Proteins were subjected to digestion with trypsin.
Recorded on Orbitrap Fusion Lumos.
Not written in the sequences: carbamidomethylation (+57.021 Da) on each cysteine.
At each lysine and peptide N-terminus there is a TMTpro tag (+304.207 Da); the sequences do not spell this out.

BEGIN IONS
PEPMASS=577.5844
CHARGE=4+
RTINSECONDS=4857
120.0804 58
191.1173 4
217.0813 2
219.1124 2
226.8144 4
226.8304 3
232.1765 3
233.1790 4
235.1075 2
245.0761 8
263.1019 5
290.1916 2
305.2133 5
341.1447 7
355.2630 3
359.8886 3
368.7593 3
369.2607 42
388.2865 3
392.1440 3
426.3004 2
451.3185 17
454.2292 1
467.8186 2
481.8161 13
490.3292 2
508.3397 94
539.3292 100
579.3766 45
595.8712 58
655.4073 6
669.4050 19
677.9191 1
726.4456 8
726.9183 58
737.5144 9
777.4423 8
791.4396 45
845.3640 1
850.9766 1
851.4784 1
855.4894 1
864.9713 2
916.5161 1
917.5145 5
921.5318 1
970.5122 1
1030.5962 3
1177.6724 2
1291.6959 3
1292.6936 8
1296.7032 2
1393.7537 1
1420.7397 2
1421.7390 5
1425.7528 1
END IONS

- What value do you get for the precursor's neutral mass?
  2306.308 Da, from (m/z − 1.00728) × 4.

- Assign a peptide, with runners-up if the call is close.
  1. KPQDLFDEFAGK - 0.99

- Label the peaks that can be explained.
  120.0804 F immonium; 191.1173 internal FA-CO; 217.0813 internal DE-CO; 219.1124 internal FA; 235.1075 internal FD-CO; 245.0761 internal DE; 263.1019 internal FD; 290.1916 y3++; 305.2133 tag ion; 341.1447 internal PQD; 369.2607 b1++; 392.1440 internal FDE; 451.3185 y1; 454.2292 internal PQDL; 481.8161 b3++; 490.3292 y2-H2O; 508.3397 y2; 539.3292 b4++; 579.3766 y3; 595.8712 b5++; 669.4050 b6++; 726.4456 y4; 726.9183 b7++; 737.5144 b1; 791.4396 b8++; 855.4894 y5; 864.9713 b9++; 970.5122 y6

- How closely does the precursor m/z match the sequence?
  theoretical_mz=577.5846; error=-0.3 ppm.

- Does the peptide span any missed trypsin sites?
  The peptide contains none.